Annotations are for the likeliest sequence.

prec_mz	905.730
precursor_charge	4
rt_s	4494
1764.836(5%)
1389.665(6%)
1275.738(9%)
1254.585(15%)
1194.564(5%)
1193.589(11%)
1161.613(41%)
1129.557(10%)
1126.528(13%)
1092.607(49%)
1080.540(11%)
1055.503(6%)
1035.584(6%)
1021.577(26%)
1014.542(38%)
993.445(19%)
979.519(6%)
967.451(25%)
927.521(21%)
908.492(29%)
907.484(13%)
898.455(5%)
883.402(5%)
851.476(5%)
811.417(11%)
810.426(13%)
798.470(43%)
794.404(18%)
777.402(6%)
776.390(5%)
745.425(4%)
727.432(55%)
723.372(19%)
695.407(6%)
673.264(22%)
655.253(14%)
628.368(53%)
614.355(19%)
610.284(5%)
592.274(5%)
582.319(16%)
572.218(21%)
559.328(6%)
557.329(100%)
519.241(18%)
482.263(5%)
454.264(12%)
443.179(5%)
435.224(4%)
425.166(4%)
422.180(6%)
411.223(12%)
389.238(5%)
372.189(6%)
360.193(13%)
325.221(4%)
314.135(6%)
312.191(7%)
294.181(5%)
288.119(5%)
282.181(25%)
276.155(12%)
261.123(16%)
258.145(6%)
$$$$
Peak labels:
276.16 y2
389.24 y3
557.33 y5
628.37 y6
727.43 y7
798.47 y8
927.52 y9
1014.54 y10
1161.61 y11
559.33 b4
745.43 b6
908.49 b7
1021.58 b8
1092.61 b9
258.15 y2-H2O
282.18 b2-NH3
261.12 internal-PY
288.12 internal-SEA
294.18 internal-TPL-H2O
312.19 internal-TPL
314.14 internal-PES
360.19 internal-PYV
372.19 internal-TAAQ
411.22 internal-LAPE
435.22 internal-SYLA
443.18 internal-PESE
454.26 internal-PLTAA
572.22 internal-PESEE
610.28 internal-PYVSY
673.26 internal-PESEET
723.37 internal-PYVSYL
Interpretation: (cam)-LKPYVSYLAPESEETPLTAAQLFSEAVAPAIEK - 30%; else LK(cam)PYVSYLAPESEETPLTAAQLFSEAVAPAIEK - 5%; else another sequence or form - 65%
The site of the modification is ambiguous.

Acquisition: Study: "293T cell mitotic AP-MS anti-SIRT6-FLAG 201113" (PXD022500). The analysed material came from Homo sapiens. Paclitaxel-arrested 293T cells lysed, anti-FLAG immunoprecipitation, SDS-PAGE, in-gel tryptic digestion; nano-LC C18 120 min gradient, Q Exactive HF-X DDA, ion trap CID MS/MS; Sequest HT/Proteome Discoverer and SAINT scoring. Recorded for this sample: strain: HEK293T; material: cells; treatment: paclitaxel (mitotic arrest); time: mitosis; medium: DMEM with 10% fetal bovine serum; extract: anti-FLAG immunoprecipitation, in-gel digest. Peptides were generated by digestion with trypsin. Frag. method: HCD.